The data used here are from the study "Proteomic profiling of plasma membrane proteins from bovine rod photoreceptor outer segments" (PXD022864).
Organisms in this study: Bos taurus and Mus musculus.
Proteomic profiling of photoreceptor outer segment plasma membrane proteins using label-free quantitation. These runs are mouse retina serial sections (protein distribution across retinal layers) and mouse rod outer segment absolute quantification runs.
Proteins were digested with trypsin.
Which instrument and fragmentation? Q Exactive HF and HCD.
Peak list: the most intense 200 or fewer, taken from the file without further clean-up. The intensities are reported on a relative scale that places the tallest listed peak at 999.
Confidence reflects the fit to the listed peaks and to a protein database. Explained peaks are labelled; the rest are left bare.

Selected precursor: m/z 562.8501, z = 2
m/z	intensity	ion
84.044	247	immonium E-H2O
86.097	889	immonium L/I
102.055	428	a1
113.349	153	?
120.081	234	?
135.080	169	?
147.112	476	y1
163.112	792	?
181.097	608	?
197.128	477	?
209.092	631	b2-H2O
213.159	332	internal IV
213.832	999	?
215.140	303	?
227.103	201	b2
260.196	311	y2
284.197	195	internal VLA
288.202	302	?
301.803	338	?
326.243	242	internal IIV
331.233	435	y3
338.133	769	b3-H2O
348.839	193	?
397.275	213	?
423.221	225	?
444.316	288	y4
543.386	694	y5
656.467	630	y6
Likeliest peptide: EPEIIVLALK
Assignment confidence: secure
Theoretical neutral mass: 1123.6853 Da | Error: +0.3 ppm | Cleavages seen: 7 of 9 | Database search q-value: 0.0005 | From protein: Prominin-1 (Prom1, O54990) | Position in protein: 93-102 | Taxon: Mus musculus